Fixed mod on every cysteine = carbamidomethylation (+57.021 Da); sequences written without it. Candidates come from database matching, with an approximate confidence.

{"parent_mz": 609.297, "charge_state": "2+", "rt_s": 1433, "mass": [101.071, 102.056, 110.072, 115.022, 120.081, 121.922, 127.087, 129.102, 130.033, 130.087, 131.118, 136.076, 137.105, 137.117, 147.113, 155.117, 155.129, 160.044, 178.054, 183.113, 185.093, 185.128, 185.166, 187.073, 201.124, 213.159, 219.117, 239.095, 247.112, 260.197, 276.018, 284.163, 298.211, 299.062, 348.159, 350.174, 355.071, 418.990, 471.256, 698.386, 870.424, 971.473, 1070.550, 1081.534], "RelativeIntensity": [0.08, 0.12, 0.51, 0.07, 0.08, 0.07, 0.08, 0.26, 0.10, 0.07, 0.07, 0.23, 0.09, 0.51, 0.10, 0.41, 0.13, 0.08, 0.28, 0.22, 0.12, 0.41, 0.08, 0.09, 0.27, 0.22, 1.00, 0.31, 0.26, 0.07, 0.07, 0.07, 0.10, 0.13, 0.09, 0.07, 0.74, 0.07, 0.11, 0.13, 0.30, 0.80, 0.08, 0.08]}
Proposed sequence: M(ox)VTGDNINTAR(+10) 99%
Mods: oxidation on M1 and a heavy SILAC label on R11
Calculated mass: 1216.5746 Da
Share of listed intensity explained: 38%
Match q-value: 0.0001
Measured neutral mass: 1216.579 Da
Residues the ladder does not order: G4-D5, N6-I7, N8-A10
Labelled peaks:
mz,ion
183.113,b2-CH4SO
185.128,y1
219.117,a2
247.112,b2
284.163,y5-NH3++
348.159,b3
471.256,y4
698.386,y6
870.424,y8
971.473,y9
1070.550,y10

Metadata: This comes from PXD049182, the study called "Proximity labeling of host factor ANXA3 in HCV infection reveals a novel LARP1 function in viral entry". Sample details: organism: Homo sapiens; hepatitis C virus; strain: Huh7.5; material: cell lysate streptavidin pull-down; extract: biotinylated proteins, streptavidin enrichment, in-gel trypsin digest. For digestion, trypsin was used. Fragmentation by HCD; spectra measured on Q Exactive.